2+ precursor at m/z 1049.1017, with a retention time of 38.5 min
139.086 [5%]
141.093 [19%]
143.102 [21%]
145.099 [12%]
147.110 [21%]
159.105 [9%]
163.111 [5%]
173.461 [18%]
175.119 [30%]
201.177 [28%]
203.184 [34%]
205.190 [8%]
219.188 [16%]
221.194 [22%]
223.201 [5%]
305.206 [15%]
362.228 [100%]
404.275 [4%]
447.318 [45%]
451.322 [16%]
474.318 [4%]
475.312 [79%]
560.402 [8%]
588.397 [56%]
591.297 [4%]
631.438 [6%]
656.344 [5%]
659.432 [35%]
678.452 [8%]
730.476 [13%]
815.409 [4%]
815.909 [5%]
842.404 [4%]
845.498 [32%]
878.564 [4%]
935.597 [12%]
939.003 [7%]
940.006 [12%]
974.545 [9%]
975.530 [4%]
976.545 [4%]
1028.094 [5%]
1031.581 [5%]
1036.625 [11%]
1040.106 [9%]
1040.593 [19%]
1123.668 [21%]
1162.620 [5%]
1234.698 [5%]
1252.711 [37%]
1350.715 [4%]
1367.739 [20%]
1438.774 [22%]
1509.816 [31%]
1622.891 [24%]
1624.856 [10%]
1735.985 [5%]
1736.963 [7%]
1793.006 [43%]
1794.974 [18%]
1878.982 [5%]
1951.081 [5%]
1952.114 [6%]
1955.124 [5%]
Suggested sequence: [iTRAQ8plex]-GILAADESTGSIAK[iTRAQ8plex]R - 99%
Mods: an iTRAQ 8-plex tag on the N-terminus and an iTRAQ 8-plex tag on K14
Formula: C76[13C]14H157N25[15N]2O29
Monoisotopic mass: 2096.2051 Da
Matched intensity: 61%
Cleavages seen: 12 of 14
Neutral mass: 2096.189 Da
Explained peaks: 362.228 is b1 | 475.312 is b2 | 588.397 is b3 | 447.318 is a2 | 1252.711 is y9 | 659.432 is b4 | 845.498 is b6 | 1509.816 is y12 | 175.119 is y1 | 1622.891 is y13 | 1438.774 is y11 | 1123.668 is y8 | 1367.739 is y10 | 1040.593 is p-NH3(2+) | 730.476 is b5 | 935.597 is y6 | 1036.625 is y7 | 1040.106 is p-H2O(2+) | 974.545 is b7 | 678.452 is y3 | 560.402 is a3 | 631.438 is a4 | 1234.698 is y9-H2O | 1735.985 is y14 | 1162.620 is b9 | 878.564 is y5 | 1350.715 is y10-NH3

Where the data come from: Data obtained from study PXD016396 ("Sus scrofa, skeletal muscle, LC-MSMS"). The sample comes from Sus scrofa domesticus. Sample conditions: run type: fraction series; strain: Duroc x Landrace x Large White crossbred; material: longissimus dorsi skeletal muscle; multiplexed diets: control (1.31% lysine), lysine deficiency (0.83% lysine), lysine rescue, pooled reference; fraction: 14. The protein sample was treated with trypsin for digestion. Mass spectrometer: Orbitrap Fusion. Fragmentation method: HCD.